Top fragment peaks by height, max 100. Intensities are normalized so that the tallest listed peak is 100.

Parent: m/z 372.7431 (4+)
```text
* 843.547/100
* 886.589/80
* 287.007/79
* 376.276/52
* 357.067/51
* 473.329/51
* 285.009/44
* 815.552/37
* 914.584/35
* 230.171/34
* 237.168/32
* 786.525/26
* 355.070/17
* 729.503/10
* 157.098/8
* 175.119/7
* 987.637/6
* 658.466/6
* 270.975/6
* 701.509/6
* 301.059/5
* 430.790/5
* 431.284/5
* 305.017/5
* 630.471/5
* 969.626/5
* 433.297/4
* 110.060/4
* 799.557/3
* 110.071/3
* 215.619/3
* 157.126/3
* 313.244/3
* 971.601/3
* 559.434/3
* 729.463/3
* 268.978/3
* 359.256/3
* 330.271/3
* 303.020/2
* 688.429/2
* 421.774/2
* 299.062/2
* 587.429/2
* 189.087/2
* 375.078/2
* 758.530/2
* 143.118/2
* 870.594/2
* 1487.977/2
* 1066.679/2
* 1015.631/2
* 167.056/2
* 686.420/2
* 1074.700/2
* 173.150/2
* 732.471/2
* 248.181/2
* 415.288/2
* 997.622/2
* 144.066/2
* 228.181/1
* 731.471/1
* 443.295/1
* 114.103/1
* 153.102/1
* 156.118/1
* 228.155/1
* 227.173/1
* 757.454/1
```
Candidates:
1) (+229.16)-K(+229.16)AAGGATPK(+229.16) (99%)
Modifications: a TMT 6/10/11-plex tag on the N-terminus, a TMT 6/10/11-plex tag on K1 and a TMT 6/10/11-plex tag on K9; Elemental formula: C58[13C]12H121N14[15N]3O17; Calculated monoisotopic mass: 1486.9440 Da; Intensity explained: 60%; Bond coverage: 8 of 8; Protein match: Histone H1.2 (H1-2, P16403); Residues the ladder does not order: none
What each peak is: y1 (376.276); y2 (473.329); y2 2+ (237.168); b1 (587.429); b2 (658.466); b3 (729.503); b4 (786.525); b5 (843.547); b6 (914.584); b7 (1015.631); b7-H2O (997.622); a1 (559.434); a2 (630.471); a3 (701.509); a4 (758.530); a5 (815.552); a6 (886.589); a7 (987.637); cleaved tag (230.171)

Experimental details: Source organism: Homo sapiens. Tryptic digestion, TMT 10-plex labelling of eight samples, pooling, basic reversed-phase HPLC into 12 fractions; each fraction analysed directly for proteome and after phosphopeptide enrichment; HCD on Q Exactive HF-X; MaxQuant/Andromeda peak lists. Experimental condition: strain: iPSC line with NKX2-1 GFP and SFTPC tdTomato reporters; material: iPSC-derived alveolar epithelial type 2 cells; genotype: doxycycline-inducible KRAS G12D in AAVS1; extract: whole proteome; tmt mix: doxycycline vs vehicle. For digestion, trypsin was used. Measured on Q Exactive HF-X. The software merged each recognised isotope cluster into one peak at charge 1.